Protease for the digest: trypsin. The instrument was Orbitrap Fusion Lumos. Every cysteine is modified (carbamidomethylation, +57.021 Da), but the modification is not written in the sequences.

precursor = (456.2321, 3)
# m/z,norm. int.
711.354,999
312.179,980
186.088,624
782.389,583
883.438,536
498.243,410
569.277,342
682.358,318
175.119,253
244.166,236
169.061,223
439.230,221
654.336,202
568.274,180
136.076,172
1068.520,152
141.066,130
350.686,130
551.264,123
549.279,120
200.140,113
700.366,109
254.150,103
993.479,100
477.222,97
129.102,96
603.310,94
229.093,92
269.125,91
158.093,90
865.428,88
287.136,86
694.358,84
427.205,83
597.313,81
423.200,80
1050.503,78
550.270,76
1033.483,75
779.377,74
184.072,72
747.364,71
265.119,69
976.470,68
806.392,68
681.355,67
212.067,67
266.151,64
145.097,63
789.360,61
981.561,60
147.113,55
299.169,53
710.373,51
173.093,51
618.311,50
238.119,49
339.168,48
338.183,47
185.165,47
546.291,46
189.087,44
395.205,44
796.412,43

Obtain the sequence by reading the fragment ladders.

The precursor's neutral mass is 1365.674 Da, given m/z 456.2321 and charge 3+.

y ions in order from the C-terminus, measured from water plus a proton (19.018):
y1 175.119: +156.101 = R
y2 312.179: +137.060 = H
y3 427.205: +115.026 = a gap consistent with D
y4 498.243: +71.038 = A
y5 597.313: +99.070 = V
y6 654.336: +57.023 = G
y7 711.354: +57.018 = G
y8 782.389: +71.035 = A
y9 883.438: +101.049 = T
y11 1068.520: +185.082 = a gap that could be A + N, or G + Q
How far from the last y ion to MH+? 298.16 = an unassigned stretch

Start at 1.007 (a proton) and follow the b series from the N-terminus:
b2 186.088: +185.081 = a gap that could be A + N, or G + Q
b3 299.169: +113.081 = L/I

Sequence with mass gaps: <185.081>L<185.082>TAGGVA<115.026>HR. L stands for leucine or isoleucine, which have the same mass.

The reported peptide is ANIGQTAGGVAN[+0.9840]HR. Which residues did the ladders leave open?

AN weighs 185.080, for the gap of 185.081.
GQ weighs 185.080, for the gap of 185.082.
N[+0.9840] weighs 115.027, for the gap of 115.026.
Calculated mass 1365.675 Da; observed 1365.674 Da.

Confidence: 0.99
Fragment matches: 711.354: y7, 312.179: y2, 186.088: b2, 782.389: y8, 883.438: y9, 498.243: y4, 175.119: y1, 169.061: b2-NH3, 654.336: y6, 568.274: b6-NH3, 1068.520: y11, 993.479: y10-H2O, 269.125: internal GQT-H2O, 158.093: a2, 865.428: y9-H2O, 287.136: internal GQT, 427.205: y3, 597.313: y5, 423.200: internal VAN[+0.9840]H, 1050.503: y11-H2O, 145.097: internal TA-CO, 299.169: b3, 173.093: internal TA, 339.168: b4-NH3, 338.183: b4-H2O